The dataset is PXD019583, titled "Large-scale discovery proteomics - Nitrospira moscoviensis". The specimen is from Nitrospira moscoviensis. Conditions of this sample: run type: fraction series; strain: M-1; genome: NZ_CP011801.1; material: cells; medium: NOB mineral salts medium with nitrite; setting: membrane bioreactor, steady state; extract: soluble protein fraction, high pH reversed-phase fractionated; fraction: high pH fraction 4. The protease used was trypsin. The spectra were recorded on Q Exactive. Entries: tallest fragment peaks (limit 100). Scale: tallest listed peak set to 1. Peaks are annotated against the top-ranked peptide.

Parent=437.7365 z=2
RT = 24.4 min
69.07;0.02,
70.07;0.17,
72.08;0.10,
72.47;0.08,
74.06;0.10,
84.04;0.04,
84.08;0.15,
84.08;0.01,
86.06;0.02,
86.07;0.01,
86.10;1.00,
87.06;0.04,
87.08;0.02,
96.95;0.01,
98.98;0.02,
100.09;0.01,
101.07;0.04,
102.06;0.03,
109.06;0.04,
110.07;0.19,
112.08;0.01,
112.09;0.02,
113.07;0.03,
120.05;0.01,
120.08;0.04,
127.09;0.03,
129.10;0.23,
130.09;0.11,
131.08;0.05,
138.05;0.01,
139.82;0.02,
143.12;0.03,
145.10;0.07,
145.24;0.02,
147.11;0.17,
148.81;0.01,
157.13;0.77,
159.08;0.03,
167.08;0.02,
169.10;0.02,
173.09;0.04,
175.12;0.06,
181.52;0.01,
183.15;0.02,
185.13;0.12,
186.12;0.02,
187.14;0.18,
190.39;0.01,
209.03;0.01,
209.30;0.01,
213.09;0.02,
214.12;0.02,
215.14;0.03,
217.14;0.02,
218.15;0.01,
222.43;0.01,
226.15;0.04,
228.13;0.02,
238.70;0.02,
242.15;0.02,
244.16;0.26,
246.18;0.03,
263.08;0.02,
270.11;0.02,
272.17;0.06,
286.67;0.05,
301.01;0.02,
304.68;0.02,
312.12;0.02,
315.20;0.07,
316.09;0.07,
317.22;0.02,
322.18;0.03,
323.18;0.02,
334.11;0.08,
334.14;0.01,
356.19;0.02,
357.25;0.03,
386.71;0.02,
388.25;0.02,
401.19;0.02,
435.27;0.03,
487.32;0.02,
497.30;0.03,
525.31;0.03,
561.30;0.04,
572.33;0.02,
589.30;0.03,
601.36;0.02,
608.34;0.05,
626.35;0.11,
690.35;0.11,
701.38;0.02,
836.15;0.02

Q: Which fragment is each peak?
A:
147.11	y1 +K
244.16	y2 +P
357.25	y3 +L
561.30	y5 +GM(ox)
690.35	y6 +E
185.13	b2 +AI
129.10	y1-H2O
130.09	y1-NH3
226.15	y2-H2O
497.30	y5-CH4SO
626.35	y6-CH4SO
157.13	a2
316.09	internal EGM(ox)-H2O
334.11	internal EGM(ox)
70.07	imm. P
84.04	imm. E-H2O
84.08	imm. K-NH3
86.10	imm. L/I
102.06	imm. E

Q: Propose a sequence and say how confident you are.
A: {"AIEGM(ox)LPK": "99%"}
Further peaks fit a co-eluting peptide: GTLNVAAVK [z=2] - b2 159.08, y2 246.18, y3 317.22, y4 388.25, y5 487.32, y6 601.36